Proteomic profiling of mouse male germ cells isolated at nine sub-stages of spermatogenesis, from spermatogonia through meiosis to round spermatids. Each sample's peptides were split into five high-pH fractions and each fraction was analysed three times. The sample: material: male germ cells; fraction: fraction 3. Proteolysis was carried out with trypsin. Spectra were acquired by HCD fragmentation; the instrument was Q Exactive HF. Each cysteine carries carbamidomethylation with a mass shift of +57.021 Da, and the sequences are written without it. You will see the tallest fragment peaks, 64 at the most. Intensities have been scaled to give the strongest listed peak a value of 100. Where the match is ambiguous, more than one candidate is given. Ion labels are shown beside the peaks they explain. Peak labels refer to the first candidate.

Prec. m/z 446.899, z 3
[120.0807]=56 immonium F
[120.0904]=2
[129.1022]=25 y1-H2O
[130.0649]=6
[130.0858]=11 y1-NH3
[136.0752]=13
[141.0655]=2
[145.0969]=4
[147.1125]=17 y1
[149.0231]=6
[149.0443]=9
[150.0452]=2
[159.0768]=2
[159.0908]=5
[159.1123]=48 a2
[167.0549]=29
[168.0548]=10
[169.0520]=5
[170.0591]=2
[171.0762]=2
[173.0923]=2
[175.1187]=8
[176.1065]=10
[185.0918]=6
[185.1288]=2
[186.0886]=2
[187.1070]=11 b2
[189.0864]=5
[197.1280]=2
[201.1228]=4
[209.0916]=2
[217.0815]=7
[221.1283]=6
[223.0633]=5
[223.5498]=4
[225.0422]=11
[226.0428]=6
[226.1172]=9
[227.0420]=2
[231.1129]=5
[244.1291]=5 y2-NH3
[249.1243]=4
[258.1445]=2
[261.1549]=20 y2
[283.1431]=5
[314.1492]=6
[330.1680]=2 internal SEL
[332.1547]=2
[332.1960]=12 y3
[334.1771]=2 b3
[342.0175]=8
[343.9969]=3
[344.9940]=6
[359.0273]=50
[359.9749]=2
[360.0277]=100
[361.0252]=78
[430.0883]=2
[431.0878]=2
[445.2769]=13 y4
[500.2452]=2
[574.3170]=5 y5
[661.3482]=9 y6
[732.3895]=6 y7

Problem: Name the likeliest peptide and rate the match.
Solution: SVFTTAASELANK
Confidence in the match: 0.99
Other candidates: none

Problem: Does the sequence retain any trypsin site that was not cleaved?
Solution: None present.